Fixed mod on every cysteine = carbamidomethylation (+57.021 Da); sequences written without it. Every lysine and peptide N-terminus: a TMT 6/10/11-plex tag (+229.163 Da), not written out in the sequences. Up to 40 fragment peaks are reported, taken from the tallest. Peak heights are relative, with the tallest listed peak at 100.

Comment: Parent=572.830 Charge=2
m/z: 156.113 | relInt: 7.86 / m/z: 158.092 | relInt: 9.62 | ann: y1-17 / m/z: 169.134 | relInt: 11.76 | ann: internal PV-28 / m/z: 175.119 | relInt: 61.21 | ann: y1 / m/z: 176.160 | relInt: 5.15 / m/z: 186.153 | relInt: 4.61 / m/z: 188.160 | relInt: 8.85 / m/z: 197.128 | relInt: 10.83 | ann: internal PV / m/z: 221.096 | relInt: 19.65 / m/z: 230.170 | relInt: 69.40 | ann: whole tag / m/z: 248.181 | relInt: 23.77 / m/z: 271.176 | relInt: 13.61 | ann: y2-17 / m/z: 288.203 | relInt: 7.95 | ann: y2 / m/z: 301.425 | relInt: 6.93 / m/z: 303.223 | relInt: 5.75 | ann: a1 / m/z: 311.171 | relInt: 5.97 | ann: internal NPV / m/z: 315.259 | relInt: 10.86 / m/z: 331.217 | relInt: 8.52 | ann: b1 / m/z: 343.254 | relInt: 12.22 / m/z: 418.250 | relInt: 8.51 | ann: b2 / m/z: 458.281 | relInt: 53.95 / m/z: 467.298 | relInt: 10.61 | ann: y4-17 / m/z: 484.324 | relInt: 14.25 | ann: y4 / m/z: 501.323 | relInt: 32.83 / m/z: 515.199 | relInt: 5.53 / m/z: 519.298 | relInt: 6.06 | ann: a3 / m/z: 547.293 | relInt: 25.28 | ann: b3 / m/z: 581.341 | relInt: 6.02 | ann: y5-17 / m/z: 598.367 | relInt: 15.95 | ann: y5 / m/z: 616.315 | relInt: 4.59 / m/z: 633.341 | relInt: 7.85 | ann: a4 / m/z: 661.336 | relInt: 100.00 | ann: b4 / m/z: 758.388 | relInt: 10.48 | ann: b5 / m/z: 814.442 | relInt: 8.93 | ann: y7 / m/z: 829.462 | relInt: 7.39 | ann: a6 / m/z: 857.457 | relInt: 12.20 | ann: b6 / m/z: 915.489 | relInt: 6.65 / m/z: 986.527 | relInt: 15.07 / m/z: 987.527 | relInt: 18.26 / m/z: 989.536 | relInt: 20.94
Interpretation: TSENPVIR [99%]
Molecular formula: C46[13C]4H86N13[15N]O16
Theoretical neutral mass: 1143.6451 Da
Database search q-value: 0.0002
Protein: BMP-2-inducible protein kinase (Bmp2k, Q91Z96)
Position in protein: 714-721
Species: Mus musculus
Observed mass: 1143.645 Da

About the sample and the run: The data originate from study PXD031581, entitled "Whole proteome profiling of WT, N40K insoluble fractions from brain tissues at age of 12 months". The sample originates from Mus musculus. Experimental condition: run type: fraction series; material: hippocampus; time: 12 months of age; extract: RIPA-insoluble fraction (8 M urea, 2% SDS); tmt mix: wild type and N40K transgenic; fraction: 28. The peptides come from proteins digested with trypsin. MS2 spectra: HCD, acquired on Q Exactive HF.